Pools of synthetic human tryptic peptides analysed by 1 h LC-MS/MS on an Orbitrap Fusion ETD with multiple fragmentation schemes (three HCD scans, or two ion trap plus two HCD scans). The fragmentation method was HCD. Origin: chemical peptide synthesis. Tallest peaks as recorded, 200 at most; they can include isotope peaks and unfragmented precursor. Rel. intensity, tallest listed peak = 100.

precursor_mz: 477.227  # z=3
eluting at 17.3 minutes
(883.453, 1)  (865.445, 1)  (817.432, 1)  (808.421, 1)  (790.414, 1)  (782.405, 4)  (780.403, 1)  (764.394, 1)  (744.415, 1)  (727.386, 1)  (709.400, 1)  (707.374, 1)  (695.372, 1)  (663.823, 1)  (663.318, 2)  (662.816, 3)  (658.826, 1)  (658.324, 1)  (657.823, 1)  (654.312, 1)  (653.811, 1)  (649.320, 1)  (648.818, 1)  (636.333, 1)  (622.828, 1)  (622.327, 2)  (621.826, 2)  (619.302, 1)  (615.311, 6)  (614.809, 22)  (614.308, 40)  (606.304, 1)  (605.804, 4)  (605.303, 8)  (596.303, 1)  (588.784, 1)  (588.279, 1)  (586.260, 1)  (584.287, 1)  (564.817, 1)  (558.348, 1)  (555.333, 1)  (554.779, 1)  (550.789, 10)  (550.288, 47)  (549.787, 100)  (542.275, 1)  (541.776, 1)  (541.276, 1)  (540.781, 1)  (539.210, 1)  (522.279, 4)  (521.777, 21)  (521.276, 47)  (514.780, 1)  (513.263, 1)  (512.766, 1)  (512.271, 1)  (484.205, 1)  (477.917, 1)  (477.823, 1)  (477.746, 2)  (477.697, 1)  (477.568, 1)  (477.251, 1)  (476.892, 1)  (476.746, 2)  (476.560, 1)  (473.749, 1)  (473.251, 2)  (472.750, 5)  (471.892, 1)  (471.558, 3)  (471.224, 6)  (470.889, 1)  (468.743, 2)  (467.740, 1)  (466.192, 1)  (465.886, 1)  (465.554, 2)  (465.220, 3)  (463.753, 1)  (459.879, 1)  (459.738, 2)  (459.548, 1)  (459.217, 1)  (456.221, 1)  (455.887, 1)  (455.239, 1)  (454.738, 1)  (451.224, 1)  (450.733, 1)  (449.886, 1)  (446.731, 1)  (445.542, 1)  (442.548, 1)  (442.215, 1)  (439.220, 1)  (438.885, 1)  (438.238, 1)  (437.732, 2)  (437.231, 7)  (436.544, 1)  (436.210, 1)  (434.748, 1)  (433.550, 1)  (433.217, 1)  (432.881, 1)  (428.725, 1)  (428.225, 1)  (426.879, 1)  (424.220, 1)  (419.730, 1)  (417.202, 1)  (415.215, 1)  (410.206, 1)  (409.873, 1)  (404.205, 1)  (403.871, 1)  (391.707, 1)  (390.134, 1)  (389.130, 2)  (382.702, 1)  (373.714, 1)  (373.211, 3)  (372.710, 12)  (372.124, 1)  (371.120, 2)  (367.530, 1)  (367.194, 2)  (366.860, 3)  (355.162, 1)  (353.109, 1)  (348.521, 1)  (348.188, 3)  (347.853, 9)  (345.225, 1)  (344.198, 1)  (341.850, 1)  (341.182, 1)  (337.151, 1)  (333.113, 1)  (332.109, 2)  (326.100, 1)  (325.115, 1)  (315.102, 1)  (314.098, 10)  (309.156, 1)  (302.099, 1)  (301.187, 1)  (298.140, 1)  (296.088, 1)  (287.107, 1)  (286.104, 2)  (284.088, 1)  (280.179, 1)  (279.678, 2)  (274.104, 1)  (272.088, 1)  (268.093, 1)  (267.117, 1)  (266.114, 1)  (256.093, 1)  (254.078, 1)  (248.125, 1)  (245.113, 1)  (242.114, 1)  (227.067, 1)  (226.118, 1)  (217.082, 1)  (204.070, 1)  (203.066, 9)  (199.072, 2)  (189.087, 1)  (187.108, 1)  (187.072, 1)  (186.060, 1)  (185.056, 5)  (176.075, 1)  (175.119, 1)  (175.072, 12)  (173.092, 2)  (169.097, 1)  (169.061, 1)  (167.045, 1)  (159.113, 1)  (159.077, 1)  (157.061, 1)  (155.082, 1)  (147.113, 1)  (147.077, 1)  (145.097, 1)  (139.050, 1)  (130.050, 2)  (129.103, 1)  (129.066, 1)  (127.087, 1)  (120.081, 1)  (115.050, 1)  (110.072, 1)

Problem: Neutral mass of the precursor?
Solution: Subtract 1.00728 from the m/z and multiply the result by 3: 1428.659 Da.

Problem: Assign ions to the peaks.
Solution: 175.119 y(1) +R | 345.225 y(3) +LG | 558.348 y(5) +GR | 279.678 y(5) 2+ | 344.198 y(6) 2+ +E | 744.415 y(7) +G | 372.710 y(7) 2+ | 437.231 y(8) 2+ +E | 472.750 y(9) 2+ +A | 521.276 y(10) 2+ +P | 549.787 y(11) 2+ +G | 366.860 y(11) 3+ | 614.308 y(12) 2+ +E | 409.873 y(12) 3+ | 657.823 y(13) 2+ +S | 438.885 y(13) 3+ | 203.066 b(2) +DS | 332.109 b(3) +E | 389.130 b(4) +G | 727.386 y(7)-NH3 | 428.225 y(8)-H2O 2+ | 512.271 y(10)-H2O 2+ | 512.766 y(10)-NH3 2+ | 540.781 y(11)-H2O 2+ | 541.276 y(11)-NH3 2+ | 605.303 y(12)-H2O 2+ | 648.818 y(13)-H2O 2+ | 185.056 b(2)-H2O | 314.098 b(3)-H2O | 371.120 b(4)-H2O | 539.210 b(6)-H2O | 175.072 a(2) | 471.224 parent-H2O 3+ | 127.087 int(GP-CO) | 155.082 int(GP) | 159.077 int(EG-CO) | 169.061 int(EG-H2O) | 169.097 int(PA) | 187.072 int(EG) | 189.087 int(SE-CO) | 199.072 int(SE-H2O) | 217.082 int(SE) | 226.118 int(GPA) | 256.093 int(SEG-H2O) | 274.104 int(SEG) | 298.140 int(PAE) | 355.162 int(EGPA) | 484.205 int(PAEGE) | 176.075 a(2) 13C | 186.060 b(2)-H2O 13C | 204.070 b(2) 13C | 280.179 y(5) 2+ 13C | 315.102 b(3)-H2O 13C | 333.113 b(3) 13C | 367.194 y(11) 3+ 13C | 367.530 y(11) 3+ 13C2 | 372.124 b(4)-H2O 13C | 373.211 y(7) 2+ 13C | 373.714 y(7) 2+ 13C2 | 390.134 b(4) 13C | 410.206 y(12) 3+ 13C | 428.725 y(8)-H2O 2+ 13C | 437.732 y(8) 2+ 13C | 438.238 y(8) 2+ 13C2 | 439.220 y(13) 3+ 13C | 471.558 parent-H2O 3+ 13C | 471.892 parent-H2O 3+ 13C2 | 473.251 y(9) 2+ 13C | 473.749 y(9) 2+ 13C2 | 513.263 y(10)-NH3 2+ 13C | 521.777 y(10) 2+ 13C | 522.279 y(10) 2+ 13C2 | 541.776 y(11)-NH3 2+ 13C | 542.275 y(11)-NH3 2+ 13C2 | 550.288 y(11) 2+ 13C | 550.789 y(11) 2+ 13C2 | 605.804 y(12)-H2O 2+ 13C | 606.304 y(12)-H2O 2+ 13C2 | 614.809 y(12) 2+ 13C | 615.311 y(12) 2+ 13C2 | 649.320 y(13)-H2O 2+ 13C | 658.324 y(13) 2+ 13C | 658.826 y(13) 2+ 13C2

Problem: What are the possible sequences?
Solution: DSEGPAEGEGRLGR
Reliability: 99%